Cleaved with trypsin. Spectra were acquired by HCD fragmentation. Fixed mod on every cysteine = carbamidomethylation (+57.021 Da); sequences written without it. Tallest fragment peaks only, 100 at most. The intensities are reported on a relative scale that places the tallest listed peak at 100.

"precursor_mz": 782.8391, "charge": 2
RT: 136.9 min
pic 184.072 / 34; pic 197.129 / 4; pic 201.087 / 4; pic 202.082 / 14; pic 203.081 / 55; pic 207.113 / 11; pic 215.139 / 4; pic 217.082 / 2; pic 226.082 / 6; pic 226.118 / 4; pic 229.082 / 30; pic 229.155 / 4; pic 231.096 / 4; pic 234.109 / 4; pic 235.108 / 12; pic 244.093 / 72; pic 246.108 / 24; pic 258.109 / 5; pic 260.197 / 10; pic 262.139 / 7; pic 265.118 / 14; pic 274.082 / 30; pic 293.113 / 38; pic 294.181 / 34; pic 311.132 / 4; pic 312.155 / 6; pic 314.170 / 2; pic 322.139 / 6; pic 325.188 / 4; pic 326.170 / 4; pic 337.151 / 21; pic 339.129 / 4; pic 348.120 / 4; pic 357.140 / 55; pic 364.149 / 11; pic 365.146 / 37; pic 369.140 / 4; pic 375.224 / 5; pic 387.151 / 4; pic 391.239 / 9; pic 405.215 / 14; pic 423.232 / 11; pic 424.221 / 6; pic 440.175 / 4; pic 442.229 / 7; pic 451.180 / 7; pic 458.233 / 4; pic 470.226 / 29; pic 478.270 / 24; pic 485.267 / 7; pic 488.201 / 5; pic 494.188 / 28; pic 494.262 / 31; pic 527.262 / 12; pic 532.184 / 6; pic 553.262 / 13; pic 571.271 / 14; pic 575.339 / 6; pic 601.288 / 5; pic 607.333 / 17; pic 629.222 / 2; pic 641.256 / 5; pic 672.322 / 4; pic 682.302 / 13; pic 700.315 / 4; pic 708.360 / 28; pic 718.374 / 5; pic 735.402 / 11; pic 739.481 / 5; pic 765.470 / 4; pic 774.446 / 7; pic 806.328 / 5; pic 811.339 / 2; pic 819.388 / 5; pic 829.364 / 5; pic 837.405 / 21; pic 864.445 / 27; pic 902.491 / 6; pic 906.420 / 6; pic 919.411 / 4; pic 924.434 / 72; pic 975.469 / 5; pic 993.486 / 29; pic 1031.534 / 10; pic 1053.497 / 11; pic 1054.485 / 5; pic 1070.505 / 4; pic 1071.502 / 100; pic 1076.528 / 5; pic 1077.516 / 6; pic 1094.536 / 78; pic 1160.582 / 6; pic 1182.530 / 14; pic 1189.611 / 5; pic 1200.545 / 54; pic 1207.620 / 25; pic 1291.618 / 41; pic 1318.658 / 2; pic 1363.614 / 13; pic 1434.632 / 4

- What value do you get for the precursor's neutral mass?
  Multiplying (m/z − 1.00728) by 2 gives a neutral mass of 1563.664 Da.

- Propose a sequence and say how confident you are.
  (carb)-SAYEFSETESMLK (prob. 90%)

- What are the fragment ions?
  184.07: b2-H2O | 202.08: b2 | 260.20: y2 | 337.15: a3 | 348.12: internal ESM | 364.15: internal AYE | 365.15: b3 | 391.24: y3 | 478.27: y4 | 494.19: b4 | 641.26: b5 | 682.30: y11++ | 708.36: y6 | 819.39: y7-H2O | 837.41: y7 | 906.42: y8-H2O | 924.43: y8 | 1053.50: y9-H2O | 1054.49: y9-NH3 | 1071.50: y9 | 1182.53: y10-H2O | 1200.55: y10 | 1363.61: y11